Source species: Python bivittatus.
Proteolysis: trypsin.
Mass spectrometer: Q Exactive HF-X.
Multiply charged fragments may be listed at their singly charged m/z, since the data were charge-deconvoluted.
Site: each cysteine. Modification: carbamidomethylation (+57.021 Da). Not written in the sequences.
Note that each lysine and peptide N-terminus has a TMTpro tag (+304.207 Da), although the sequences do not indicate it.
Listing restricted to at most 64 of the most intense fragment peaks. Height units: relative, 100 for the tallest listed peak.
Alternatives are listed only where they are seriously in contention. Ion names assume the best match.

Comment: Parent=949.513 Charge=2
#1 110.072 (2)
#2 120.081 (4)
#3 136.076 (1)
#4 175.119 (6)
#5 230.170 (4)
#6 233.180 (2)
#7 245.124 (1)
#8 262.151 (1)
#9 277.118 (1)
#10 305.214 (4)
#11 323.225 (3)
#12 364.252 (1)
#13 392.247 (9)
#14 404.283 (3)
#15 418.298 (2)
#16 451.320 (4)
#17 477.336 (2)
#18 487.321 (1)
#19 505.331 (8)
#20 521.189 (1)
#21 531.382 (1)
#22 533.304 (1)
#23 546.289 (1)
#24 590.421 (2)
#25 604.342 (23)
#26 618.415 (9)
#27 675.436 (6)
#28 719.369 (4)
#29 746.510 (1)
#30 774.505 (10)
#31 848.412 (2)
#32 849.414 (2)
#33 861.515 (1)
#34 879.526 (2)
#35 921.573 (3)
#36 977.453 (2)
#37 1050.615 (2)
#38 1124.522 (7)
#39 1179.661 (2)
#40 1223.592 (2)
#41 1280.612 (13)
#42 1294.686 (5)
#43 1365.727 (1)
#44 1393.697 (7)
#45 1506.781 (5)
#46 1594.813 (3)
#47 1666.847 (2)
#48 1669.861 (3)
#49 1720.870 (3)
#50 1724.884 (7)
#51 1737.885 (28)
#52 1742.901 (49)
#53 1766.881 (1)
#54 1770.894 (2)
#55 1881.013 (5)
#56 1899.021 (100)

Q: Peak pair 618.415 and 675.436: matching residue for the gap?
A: The two peaks differ by 57.021; this matches glycine (G), residue mass 57.021.

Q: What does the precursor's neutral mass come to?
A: 1897.011 Da, which is the difference m/z − 1.00728 multiplied by 2.

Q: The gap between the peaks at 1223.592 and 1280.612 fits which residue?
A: The match is glycine (G): gap 57.020, residue mass 57.021.

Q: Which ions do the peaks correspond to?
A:
* 175.119 = y1
* 262.151 = y2
* 533.304 = y5
* 604.342 = y6
* 719.369 = y7
* 848.412 = y8
* 977.453 = y9
* 1124.522 = y10
* 1223.592 = y11
* 1280.612 = y12
* 1393.697 = y13
* 1506.781 = y14
* 392.247 = b1
* 505.331 = b2
* 618.415 = b3
* 675.436 = b4
* 774.505 = b5
* 921.573 = b6
* 1050.615 = b7
* 1179.661 = b8
* 1294.686 = b9
* 1365.727 = b10
* 245.124 = y2-NH3
* 487.321 = b2-H2O
* 364.252 = a1
* 477.336 = a2
* 590.421 = a3
* 746.510 = a5
* 521.189 = int. FEED
* 120.081 = Imm-F
* 305.214 = whole tag

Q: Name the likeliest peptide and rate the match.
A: SLLGVFEEDAASISR
Estimated confidence: 0.99
Other possibilities: none